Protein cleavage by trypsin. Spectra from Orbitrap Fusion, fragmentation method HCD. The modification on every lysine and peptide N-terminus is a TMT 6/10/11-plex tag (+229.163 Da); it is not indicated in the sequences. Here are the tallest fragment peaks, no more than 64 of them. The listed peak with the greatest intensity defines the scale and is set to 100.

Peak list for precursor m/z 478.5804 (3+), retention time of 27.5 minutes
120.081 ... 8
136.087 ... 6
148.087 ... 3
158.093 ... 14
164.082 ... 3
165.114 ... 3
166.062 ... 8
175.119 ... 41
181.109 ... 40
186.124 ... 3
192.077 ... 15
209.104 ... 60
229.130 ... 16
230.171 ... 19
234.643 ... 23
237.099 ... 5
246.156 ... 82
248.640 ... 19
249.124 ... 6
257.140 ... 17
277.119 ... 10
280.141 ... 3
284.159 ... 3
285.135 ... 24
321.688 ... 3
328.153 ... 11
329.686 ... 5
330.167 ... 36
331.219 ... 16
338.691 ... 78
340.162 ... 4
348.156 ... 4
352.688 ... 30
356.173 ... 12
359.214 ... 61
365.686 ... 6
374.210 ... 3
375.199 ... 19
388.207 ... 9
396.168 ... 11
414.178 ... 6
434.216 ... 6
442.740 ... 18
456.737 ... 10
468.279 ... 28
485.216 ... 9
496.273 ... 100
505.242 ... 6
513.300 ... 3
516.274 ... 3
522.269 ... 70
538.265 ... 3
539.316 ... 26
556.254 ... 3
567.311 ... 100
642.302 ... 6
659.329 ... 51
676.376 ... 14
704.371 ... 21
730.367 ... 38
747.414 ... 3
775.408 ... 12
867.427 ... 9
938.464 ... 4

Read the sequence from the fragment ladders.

The 3+ precursor at m/z 478.5804 corresponds to a neutral mass of 1432.719 Da.

The y ions, taken from the C-terminus, build up from water plus a proton (19.018):
y1 175.119: +156.101 = R
y2 246.156: +71.037 = A
y3 375.199: +129.043 = E
y4 522.269: +147.070 = F
y5 659.329: +137.060 = H
y6 730.367: +71.038 = A
y7 867.427: +137.060 = H
y8 938.464: +71.037 = A
From the last y ion to the intact peptide (MH+): 495.26 = tentatively E + H, after taking off the terminal +229.16, order unknown

We read the b series from the N-terminus, starting from a proton (1.007):
b1 359.214: +358.207 = E with the terminal +229.16
b2 496.273: +137.059 = H
b3 567.311: +71.038 = A
b4 704.371: +137.060 = H
b5 775.408: +71.037 = A

It matches EHAHAHFEAR, which is 1432.716 Da by calculation.

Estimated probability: 99%
Peak labels:
* 175.119 = y1+
* 246.156 = y2+
* 375.199 = y3+
* 522.269 = y4+
* 659.329 = y5+
* 330.167 = y5++
* 730.367 = y6+
* 365.686 = y6++
* 867.427 = y7+
* 434.216 = y7++
* 938.464 = y8+
* 538.265 = y9++
* 359.214 = b1+
* 496.273 = b2+
* 248.640 = b2++
* 567.311 = b3+
* 284.159 = b3++
* 704.371 = b4+
* 352.688 = b4++
* 775.408 = b5+
* 388.207 = b5++
* 456.737 = b6++
* 158.093 = y1-NH3+
* 229.130 = y2-NH3+
* 505.242 = y4-NH3+
* 642.302 = y5-NH3+
* 331.219 = a1+
* 468.279 = a2+
* 539.316 = a3+
* 676.376 = a4+
* 747.414 = a5+
* 181.109 = int HA-CO
* 209.104 = int HA
* 249.124 = int FE-CO
* 257.140 = int HF-CO
* 277.119 = int FE
* 280.141 = int AHA
* 285.135 = int HF
* 348.156 = int FEA
* 356.173 = int AHF
* 396.168 = int HFE-H2O
* 414.178 = int HFE
* 485.216 = int AHFE
* 120.081 = Imm-F
* 230.171 = intact tag